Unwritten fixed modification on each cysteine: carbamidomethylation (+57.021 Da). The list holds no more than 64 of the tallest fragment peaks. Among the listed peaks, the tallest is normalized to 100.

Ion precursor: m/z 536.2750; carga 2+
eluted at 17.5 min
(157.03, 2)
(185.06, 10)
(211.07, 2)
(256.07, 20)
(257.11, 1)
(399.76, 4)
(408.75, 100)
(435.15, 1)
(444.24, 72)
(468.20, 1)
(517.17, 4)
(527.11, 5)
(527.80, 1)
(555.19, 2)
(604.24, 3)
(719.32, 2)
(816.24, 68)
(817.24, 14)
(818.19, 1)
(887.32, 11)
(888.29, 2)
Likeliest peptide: ALAPDSPSASR
Reliability: 99%
Lower-ranked matches: none close
Molecular formula: C44H74N14O17; Precursor mass error: -0.2 ppm; Explained intensity: 95%; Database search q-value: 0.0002; Precursor neutral mass: 1070.535 Da; Residues whose order the peaks leave open: A1-L2, P4-D5, P7-R11
Peak annotations:
(157.03, 2) (unknown)
(185.06, 10) (b2)
(211.07, 2) (unknown)
(256.07, 20) (b3)
(257.11, 1) (unknown)
(399.76, 4) (y8-H2O++)
(408.75, 100) (y8++)
(435.15, 1) (unknown)
(444.24, 72) (y9++)
(468.20, 1) (b5)
(517.17, 4) (y5)
(527.11, 5) (unknown)
(527.80, 1) (unknown)
(555.19, 2) (b6)
(604.24, 3) (y6)
(719.32, 2) (unknown)
(816.24, 68) (y8)
(817.24, 14) (y8 isotope)
(818.19, 1) (unknown)
(887.32, 11) (y9)
(888.29, 2) (y9 isotope)

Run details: Conditions of this sample: run type: standard; material: synthetic tryptic peptide pool. Setup: Orbitrap Fusion ETD, CID. Low-resolution MS/MS; allow 0.5 m/z on fragment masses. The peptides are synthetic standards.